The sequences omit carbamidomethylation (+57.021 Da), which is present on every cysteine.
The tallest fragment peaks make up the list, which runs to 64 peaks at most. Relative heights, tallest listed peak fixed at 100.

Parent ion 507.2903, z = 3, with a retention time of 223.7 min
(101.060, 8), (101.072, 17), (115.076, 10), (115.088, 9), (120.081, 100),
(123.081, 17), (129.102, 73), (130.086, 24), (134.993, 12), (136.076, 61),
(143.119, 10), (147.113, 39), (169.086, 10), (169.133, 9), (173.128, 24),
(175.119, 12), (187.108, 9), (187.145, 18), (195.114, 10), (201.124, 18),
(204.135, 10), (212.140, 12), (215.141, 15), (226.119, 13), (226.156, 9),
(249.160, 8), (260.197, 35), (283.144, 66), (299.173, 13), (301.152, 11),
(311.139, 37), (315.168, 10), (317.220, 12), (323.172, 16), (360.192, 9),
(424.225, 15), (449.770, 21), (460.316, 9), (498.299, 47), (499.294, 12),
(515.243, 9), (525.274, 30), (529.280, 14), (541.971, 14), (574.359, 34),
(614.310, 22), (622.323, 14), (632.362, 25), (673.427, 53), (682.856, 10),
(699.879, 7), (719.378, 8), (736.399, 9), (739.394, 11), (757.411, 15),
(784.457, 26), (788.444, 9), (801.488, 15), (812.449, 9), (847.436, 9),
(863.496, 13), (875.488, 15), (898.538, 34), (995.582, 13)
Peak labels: y(1) +K at 147.113 | y(2) +L at 260.197 | y(3)^2 +I at 187.145 | y(4) +S at 460.316 | y(5) +N at 574.359 | y(6) +V at 673.427 | y(7) +Q at 801.488 | y(8) +P at 898.538 | y(8)^2 at 449.770 | y(9) +P at 995.582 | y(9)^2 at 498.299 | b(2) +FY at 311.139 | b(3) +L at 424.225 | b(4) +T at 525.274 | b(5) +P at 622.323 | b(6) +P at 719.378 | b(7) +Q at 847.436 | y(1)-H2O at 129.102 | y(1)-NH3 at 130.086 | y(7)-NH3 at 784.457 | a(2) at 283.144 | int. SI-CO at 173.128 | int. PP at 195.114 | int. SI at 201.124 | int. LT at 215.141 | int. PQ at 226.119 | int. VNS at 301.152 | int. NSI at 315.168 | int. PPQ at 323.172 | imm Q at 101.072 | imm F at 120.081 | imm Y at 136.076
Assignment: FYLTPPQVNSILK (confidence 99%)
Molecular formula: C73H114N16O19 | Calculated mass: 1518.8446 Da | Intensity explained: 71% | Protein: [Pyruvate dehydrogenase [acetyl-transferring]]-phosphatase 1, mitochondrial (PDP1, Q9P0J1) | Position in protein: 78-90 | Species: Homo sapiens | Precursor neutral mass: 1518.849 Da | Order taken from the database: F1-Y2

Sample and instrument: The sample under study is from Homo sapiens. Experimental condition: strain: HCC1937; material: cells; extract: HLA class I bound peptides (immunoprecipitation); method: Q Exactive. The method of fragmentation was HCD.